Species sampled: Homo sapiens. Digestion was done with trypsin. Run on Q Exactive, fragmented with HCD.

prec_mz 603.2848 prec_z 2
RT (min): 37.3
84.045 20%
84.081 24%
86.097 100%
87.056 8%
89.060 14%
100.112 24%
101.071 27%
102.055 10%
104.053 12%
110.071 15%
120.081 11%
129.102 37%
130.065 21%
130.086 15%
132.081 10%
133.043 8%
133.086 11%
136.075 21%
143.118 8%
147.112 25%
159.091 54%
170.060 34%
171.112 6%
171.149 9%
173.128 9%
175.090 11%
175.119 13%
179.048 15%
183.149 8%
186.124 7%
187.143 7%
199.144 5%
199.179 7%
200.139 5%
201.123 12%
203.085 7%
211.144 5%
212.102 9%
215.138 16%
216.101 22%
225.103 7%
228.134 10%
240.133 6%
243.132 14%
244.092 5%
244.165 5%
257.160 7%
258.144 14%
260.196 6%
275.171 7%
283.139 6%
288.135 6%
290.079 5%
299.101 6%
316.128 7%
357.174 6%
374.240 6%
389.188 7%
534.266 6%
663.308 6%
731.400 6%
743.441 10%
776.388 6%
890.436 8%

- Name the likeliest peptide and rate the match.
  * WENLEC[Carbamidomethyl]VQK (0.99)

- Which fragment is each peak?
  86.10 [imm(L/I)], 159.09 [imm(W)], 129.10 [y1-H2O], 101.07 [imm(Q)], 147.11 [y1], 84.08 [imm(K-NH3)], 84.05 [imm(E-H2O)], 130.09 [y1-NH3], 258.14 [y2-NH3], 102.06 [imm(E)], 133.04 [imm(C(cam))], 890.44 [y7], 87.06 [imm(N)], 275.17 [y2], 316.13 [b2], 257.16 [y2-H2O], 534.27 [y4], 663.31 [y5], 357.17 [int ENL], 288.14 [a2], 776.39 [y6], 374.24 [y3]

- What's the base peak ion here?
  Ion imm(L/I) is the peak at m/z 86.097: the immonium ion of leucine or isoleucine.

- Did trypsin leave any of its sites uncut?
  No missed cleavages.

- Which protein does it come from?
  Macrophage mannose receptor 1 (MRC1, P22897), residues 327 to 335.